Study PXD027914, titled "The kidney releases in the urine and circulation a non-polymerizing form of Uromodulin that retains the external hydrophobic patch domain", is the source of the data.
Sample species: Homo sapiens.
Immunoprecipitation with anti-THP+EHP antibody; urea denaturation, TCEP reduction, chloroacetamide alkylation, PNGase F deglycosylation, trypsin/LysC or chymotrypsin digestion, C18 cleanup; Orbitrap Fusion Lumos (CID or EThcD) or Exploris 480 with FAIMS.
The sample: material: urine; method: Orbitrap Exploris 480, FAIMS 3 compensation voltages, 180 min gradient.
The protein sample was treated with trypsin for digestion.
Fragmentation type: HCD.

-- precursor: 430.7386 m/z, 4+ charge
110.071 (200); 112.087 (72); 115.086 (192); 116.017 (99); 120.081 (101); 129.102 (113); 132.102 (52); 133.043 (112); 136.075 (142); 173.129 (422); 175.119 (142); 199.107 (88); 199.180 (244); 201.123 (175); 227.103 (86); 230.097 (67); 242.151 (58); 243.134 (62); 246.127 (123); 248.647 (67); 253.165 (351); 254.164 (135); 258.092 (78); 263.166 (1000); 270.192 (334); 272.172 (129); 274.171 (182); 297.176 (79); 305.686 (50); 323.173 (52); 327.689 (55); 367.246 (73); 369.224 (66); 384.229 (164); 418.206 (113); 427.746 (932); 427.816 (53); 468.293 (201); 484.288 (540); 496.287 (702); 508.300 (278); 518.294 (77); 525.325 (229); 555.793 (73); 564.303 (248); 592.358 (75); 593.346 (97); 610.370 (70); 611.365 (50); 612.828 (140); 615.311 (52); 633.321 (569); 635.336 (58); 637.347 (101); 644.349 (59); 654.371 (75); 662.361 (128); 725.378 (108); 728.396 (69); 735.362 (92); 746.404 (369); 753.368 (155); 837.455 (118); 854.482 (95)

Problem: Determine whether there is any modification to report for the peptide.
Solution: Affirmative: carbamidomethylation on C6.

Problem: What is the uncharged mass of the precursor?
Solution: A neutral mass of 1718.925 Da follows from (m/z − 1.00728) × 4.

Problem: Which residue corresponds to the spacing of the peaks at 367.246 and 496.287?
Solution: That is a gap of 129.041, so it matches glutamate (E) (residue mass 129.043).

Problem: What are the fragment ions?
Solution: 263.17 -> y4++ | 427.75 -> y7++ | 496.29 -> b4 | 484.29 -> y8++ | 173.13 -> IS-CO internal | 253.17 -> b2-NH3 | 270.19 -> b2 | 508.30 -> y4-NH3 | 564.30 -> y9++ | 525.33 -> y4 | 468.29 -> a4 | 201.12 -> IS internal | 384.23 -> y6++ | 753.37 -> b6 | 175.12 -> y1 | 612.83 -> y10++ | 272.17 -> y2 | 837.46 -> y7-NH3 | 133.04 -> immonium C(cam) | 725.38 -> a6 | 637.35 -> y5-NH3 | 593.35 -> b5 | 854.48 -> y7 | 735.36 -> b6-H2O | 199.11 -> PE-CO internal | 227.10 -> PE internal | 297.18 -> b5++ | 258.09 -> PC[Carbamidomethyl] internal | 654.37 -> y5 | 555.79 -> y9-NH3++ | 367.25 -> b3 | 112.09 -> immonium R-NH3 | 248.65 -> b4++ | 230.10 -> PC[Carbamidomethyl]-CO internal | 243.13 -> LE internal | 327.69 -> y5++

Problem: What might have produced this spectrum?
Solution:
* LRPEPC[Carbamidomethyl]ISLEPRPR | firm, 99%

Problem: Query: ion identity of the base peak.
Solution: The peak at m/z 263.166 is assigned to y4++, which represents the last 4 residues (PRPR), charge 2+.

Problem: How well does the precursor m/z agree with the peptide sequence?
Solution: The calculated m/z equals 430.7385; accordingly, the error equals +0.2 ppm.

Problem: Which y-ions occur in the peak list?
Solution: y1, y2, y4, y5, y6, y7, y8, y9 and y10.